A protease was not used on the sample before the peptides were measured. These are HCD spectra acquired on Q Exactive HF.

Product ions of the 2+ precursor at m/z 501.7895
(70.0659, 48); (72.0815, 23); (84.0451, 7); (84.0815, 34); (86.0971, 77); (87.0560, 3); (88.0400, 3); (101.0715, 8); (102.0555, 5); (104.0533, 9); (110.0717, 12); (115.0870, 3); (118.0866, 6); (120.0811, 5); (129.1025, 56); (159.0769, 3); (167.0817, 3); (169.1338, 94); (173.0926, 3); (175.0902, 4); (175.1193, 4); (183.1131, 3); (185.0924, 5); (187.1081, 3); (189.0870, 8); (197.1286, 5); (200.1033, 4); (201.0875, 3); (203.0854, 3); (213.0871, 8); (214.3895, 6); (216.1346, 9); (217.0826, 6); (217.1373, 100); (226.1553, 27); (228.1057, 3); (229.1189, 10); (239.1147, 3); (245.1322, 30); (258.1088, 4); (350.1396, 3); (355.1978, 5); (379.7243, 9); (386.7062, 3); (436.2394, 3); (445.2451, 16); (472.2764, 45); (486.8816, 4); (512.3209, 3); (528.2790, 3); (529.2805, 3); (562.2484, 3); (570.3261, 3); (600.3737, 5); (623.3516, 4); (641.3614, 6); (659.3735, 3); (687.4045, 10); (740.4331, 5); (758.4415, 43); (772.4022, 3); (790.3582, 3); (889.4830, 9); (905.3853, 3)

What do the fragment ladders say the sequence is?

The 2+ precursor at m/z 501.7895 corresponds to a neutral mass of 1001.564 Da.

The y ions, taken from the C-terminus, build up from water plus a proton (19.018):
y1 118.0866: +99.0688 = V
y(n) 472.2764: +354.1898 = an unresolved gap
y(n) 600.3737: +128.0973 = K
y(n) 687.4045: +87.0308 = S
y(n) 758.4415: +71.0370 = A
y(n) 889.4830: +131.0415 = M
What is left from the last y ion to MH+: 113.09 = L/I

Putting the steps together: LMASK<354.1898>V. This is not a full sequence. Each L may be isoleucine.

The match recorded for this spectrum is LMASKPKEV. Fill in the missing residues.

PKE weighs 354.190, for the gap of 354.1898.
Whole peptide: calculated 1001.558 Da, measured 1001.564.

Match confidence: 99%
Peak identities: a2 (217.1373), Imm-L/I (86.0971), Imm-P (70.0659), y4 (472.2764), y7 (758.4415), Imm-K-17 (84.0815), b2 (245.1322), internal-KP (226.1553), Imm-V (72.0815), y8(2+) (445.2451), y6 (687.4045), y2-18 (229.1189), Imm-M (104.0533), internal-SK (216.1346), y7(2+) (379.7243), y8 (889.4830), Imm-E-18 (84.0451), y1 (118.0866), Imm-E (102.0555), internal-PKE (355.1978), y7-18 (740.4331), y5 (600.3737), internal-MA-28 (175.0902), internal-MA (203.0854), internal-AS (159.0769), y8-18(2+) (436.2394)